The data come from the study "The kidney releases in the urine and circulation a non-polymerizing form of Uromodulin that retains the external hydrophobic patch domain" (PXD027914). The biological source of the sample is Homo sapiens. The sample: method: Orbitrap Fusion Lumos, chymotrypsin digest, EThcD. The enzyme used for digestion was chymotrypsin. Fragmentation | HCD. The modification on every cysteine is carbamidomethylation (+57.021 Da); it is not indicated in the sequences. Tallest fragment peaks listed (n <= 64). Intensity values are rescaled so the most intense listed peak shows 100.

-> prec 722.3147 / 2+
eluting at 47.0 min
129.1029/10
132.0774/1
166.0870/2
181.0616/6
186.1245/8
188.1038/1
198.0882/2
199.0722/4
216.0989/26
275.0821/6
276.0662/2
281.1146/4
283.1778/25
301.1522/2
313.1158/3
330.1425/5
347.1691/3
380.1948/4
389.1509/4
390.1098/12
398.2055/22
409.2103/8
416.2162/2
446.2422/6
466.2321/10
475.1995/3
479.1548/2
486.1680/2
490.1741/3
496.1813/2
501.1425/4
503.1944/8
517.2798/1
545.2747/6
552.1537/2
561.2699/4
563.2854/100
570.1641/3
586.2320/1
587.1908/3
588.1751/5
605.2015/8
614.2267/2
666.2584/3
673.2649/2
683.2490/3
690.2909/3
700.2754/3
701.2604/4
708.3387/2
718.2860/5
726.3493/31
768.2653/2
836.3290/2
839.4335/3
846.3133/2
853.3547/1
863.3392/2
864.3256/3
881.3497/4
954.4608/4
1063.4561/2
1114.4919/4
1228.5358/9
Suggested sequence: SQNCDIYPGKDF
Match confidence: very high, 99%
Precursor error: +0.8 ppm; Intensity explained: 84%; Bond coverage: 10 of 11; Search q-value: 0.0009; Species: Homo sapiens
What each peak is: y1 (166.09), internal GK (186.12), a2 (188.10), b2-H2O (198.09), b2-NH3 (199.07), b2 (216.10), internal NC (275.08), internal CD (276.07), y2 (281.11), internal PGK (283.18), internal GKD (301.15), b3-NH3 (313.12), b3 (330.14), internal CDI (389.15), internal NCD (390.11), internal PGKD (398.21), y3 (409.21), internal YPGK (446.24), y4 (466.23), b4 (490.17), internal NCDI (503.19), y5-H2O (545.27), y5 (563.29), b5-H2O (587.19), b5-NH3 (588.18), b5 (605.20), a6 (690.29), b6-H2O (700.28), b6-NH3 (701.26), y6-H2O (708.34), b6 (718.29), y6 (726.35), y7 (839.43), a7 (853.35), b7-H2O (863.34), b7-NH3 (864.33), b7 (881.35), y8 (954.46), y9 (1114.49), y10 (1228.54)